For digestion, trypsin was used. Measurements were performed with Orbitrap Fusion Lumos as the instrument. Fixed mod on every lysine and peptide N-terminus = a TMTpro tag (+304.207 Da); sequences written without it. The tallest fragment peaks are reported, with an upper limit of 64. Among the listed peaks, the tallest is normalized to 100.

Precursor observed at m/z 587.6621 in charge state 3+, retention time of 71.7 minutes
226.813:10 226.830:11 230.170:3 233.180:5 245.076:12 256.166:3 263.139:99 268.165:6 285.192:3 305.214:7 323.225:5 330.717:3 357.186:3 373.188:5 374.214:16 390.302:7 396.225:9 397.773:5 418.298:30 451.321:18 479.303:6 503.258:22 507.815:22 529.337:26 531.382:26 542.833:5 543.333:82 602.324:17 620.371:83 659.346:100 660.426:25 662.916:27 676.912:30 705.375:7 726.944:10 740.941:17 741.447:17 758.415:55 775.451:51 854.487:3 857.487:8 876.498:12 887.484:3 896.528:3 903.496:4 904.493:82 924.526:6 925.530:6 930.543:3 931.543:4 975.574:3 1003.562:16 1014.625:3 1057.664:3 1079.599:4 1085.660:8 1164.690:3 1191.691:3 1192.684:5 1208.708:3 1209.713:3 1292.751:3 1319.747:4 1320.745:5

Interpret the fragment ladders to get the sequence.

The 3+ precursor ion, m/z 587.6621, has neutral mass 1759.964 Da.

y series read C-terminus first; origin at water plus a proton (19.018):
y(n) 374.214: +355.196 = a stretch that the mass alone does not identify
y(n) 503.258: +129.044 = E
y(n) 602.324: +99.066 = V
y(n) 659.346: +57.022 = G
y(n) 758.415: +99.069 = V
y(n) 857.487: +99.072 = V
How far from the last y ion to MH+? 903.48 = a stretch that the mass alone does not identify

b-ion ladder, read starting at the N-terminus, from a single proton (1.007):
b1 418.298: +417.291 = L/I with the terminal +304.21
b2 531.382: +113.084 = L/I
b3 660.426: +129.044 = E
b4 775.451: +115.025 = D
b5 904.493: +129.042 = E
b6 1003.562: +99.069 = V

These singly charged ions give only part of the sequence: LLEDEVVGVE{355.196}. L = Leu or Ile.

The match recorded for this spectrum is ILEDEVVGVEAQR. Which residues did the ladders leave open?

355.196: AQR, 355.197 by calculation
The whole peptide comes to 1759.964 Da, against 1759.964 measured.

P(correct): 99%
Fragment ions:
- 374.214: y3 +AQR
- 503.258: y4 +E
- 602.324: y5 +V
- 659.346: y6 +G
- 758.415: y7 +V
- 857.487: y8 +V
- 418.298: b1 +I
- 531.382: b2 +L
- 660.426: b3 +E
- 775.451: b4 +D
- 904.493: b5 +E
- 1003.562: b6 +V
- 357.186: y3-NH3
- 390.302: a1
- 876.498: a5
- 245.076: internal ED
- 256.166: internal VVG
- 305.214: tag ion